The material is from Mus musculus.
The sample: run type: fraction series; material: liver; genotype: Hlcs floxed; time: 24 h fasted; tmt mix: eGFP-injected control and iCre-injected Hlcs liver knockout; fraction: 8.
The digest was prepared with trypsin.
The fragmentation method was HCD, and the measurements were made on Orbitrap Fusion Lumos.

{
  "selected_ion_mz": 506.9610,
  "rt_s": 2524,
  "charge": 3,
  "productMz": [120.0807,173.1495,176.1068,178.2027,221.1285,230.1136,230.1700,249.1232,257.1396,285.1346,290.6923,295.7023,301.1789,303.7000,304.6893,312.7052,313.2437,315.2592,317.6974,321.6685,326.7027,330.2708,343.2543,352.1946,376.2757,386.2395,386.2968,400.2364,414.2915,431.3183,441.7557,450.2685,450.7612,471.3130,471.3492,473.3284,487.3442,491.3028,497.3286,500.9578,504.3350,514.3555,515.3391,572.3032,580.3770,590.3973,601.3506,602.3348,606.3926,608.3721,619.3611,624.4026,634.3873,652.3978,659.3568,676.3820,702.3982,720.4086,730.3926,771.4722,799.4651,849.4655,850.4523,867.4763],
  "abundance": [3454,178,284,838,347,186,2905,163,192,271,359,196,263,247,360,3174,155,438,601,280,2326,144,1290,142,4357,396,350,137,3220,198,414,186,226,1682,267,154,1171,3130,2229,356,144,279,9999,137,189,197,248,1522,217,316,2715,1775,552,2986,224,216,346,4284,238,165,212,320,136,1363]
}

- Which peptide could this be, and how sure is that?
  (+229.16)-LATHFTQDK(+229.16) (0.99)

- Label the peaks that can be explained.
  imm(F): 120.0807
int FT-CO: 221.1285
int TQ: 230.1136
intact tag: 230.1700
int FT: 249.1232
int HF-CO: 257.1396
int HF: 285.1346
y3-H2O++: 301.1789
a1+: 315.2592
b4-H2O++: 317.6974
b4++: 326.7027
b1+: 343.2543
y4-NH3++: 352.1946
y1+: 376.2757
a2+: 386.2968
b5++: 400.2364
b2+: 414.2915
b6-H2O++: 441.7557
b6++: 450.7612
a3+: 487.3442
y2+: 491.3028
b3-H2O+: 497.3286
prec-H2O+++: 500.9578
b3+: 515.3391
b8++: 572.3032
y3-H2O+: 601.3506
y3-NH3+: 602.3348
y3+: 619.3611
a4+: 624.4026
b4-H2O+: 634.3873
b4+: 652.3978
y4-H2O+: 702.3982
y4+: 720.4086
a5+: 771.4722
b5+: 799.4651
y5-H2O+: 849.4655
y5-NH3+: 850.4523
y5+: 867.4763

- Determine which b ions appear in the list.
  b1, b2, b3, b4, b5, b6 and b8.

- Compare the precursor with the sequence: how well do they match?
  The expected m/z is 506.9609, making the error +0.3 ppm.